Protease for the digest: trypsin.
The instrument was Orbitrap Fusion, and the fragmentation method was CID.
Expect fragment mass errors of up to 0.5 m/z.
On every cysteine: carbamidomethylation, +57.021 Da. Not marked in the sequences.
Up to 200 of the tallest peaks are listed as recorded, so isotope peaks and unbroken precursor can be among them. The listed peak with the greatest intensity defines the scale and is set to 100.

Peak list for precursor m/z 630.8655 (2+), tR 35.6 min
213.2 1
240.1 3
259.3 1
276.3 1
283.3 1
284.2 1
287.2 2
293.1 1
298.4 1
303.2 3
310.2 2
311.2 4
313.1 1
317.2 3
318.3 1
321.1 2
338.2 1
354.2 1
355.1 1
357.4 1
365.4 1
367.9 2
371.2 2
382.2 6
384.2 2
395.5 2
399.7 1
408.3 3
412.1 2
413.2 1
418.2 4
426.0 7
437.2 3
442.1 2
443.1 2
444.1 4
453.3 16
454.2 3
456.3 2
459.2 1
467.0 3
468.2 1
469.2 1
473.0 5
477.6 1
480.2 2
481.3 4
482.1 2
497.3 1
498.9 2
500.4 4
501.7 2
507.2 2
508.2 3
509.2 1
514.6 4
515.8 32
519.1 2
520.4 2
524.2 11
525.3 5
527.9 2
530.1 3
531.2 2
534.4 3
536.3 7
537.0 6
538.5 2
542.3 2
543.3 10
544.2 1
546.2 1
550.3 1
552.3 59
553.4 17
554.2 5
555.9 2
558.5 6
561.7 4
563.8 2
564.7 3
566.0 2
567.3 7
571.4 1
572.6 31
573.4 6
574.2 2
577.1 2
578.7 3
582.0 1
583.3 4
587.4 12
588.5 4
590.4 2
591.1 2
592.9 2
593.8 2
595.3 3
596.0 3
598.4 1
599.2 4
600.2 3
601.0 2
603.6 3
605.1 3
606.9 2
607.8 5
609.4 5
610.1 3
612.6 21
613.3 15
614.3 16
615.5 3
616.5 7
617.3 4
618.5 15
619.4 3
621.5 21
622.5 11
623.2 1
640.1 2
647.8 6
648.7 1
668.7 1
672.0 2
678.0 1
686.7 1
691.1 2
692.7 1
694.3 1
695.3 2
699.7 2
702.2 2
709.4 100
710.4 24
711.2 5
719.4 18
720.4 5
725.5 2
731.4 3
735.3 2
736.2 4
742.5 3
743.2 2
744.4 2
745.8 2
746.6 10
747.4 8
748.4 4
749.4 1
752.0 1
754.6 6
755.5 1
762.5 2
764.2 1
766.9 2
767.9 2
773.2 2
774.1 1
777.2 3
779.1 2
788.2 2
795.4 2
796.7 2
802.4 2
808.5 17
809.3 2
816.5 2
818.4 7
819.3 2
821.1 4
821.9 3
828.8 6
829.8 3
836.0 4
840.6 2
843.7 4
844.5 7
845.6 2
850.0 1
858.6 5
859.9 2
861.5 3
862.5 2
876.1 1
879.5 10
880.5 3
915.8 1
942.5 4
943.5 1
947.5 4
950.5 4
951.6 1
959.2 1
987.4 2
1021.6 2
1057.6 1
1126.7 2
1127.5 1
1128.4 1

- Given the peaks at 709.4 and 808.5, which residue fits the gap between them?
  A residue mass of 99.1, that of valine (V), matches the observed gap of 99.1.

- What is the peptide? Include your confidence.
    APAAAAVPPAATPR, confident

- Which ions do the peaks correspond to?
  311.2 (b4+), 382.2 (b5+), 453.3 (b6+), 454.2 (b6+ M+1), 534.4 (b7-H2O+), 552.3 (b7+), 553.4 (b7+ M+1), 612.6 (y6+), 709.4 (y7+), 710.4 (y7+ M+1), 746.6 (b9+), 808.5 (y8+), 809.3 (y8+ M+1), 879.5 (y9+), 880.5 (y9+ M+1), 950.5 (y10+), 951.6 (y10+ M+1), 1021.6 (y11+)

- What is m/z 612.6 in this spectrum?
  m/z 612.6 is labelled y6+, which refers to the last 6 residues (PAATPR), charge 1+.

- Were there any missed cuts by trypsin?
  None.

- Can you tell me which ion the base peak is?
  The annotation at m/z 709.4 is y7+, which stands for the last 7 residues (PPAATPR), charge 1+.